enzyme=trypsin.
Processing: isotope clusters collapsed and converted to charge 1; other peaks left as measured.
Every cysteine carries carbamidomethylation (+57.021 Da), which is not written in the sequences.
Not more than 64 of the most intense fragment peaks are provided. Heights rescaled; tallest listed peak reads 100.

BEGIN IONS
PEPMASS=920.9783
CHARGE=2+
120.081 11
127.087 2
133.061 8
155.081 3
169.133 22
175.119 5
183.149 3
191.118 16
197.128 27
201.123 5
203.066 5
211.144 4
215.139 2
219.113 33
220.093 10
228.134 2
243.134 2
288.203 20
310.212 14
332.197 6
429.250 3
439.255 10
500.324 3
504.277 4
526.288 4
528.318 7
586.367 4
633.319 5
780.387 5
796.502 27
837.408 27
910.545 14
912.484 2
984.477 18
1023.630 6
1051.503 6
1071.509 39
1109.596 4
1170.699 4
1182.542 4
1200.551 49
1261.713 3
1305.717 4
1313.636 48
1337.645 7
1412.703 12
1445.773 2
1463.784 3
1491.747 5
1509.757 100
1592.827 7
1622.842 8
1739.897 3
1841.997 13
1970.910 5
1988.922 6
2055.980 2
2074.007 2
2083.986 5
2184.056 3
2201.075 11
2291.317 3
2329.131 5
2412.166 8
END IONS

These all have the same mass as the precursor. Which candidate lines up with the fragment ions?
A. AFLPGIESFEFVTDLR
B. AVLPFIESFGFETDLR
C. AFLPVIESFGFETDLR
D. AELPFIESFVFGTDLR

Candidate C, AFLPVIESFGFETDLR.

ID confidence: very high
Peaks accounted for: 120.081 (imm(F)) | 169.133 (internal-PV-CO) | 175.119 (y1) | 183.149 (internal-LP-CO) | 191.118 (a2) | 197.128 (internal-PV) | 211.144 (internal-LP) | 215.139 (internal-IE-CO) | 219.113 (b2) | 243.134 (internal-IE) | 288.203 (y2) | 310.212 (internal-LPV) | 332.197 (b3) | 429.250 (b4) | 439.255 (internal-PVIE) | 500.324 (a5) | 504.277 (y4) | 526.288 (internal-PVIES) | 528.318 (b5) | 633.319 (y5) | 780.387 (y6) | 837.408 (y7) | 984.477 (y8) | 1071.509 (y9) | 1182.542 (y10-H2O) | 1200.551 (y10) | 1313.636 (y11) | 1412.703 (y12) | 1491.747 (y13-H2O) | 1509.757 (y13) | 1622.842 (y14)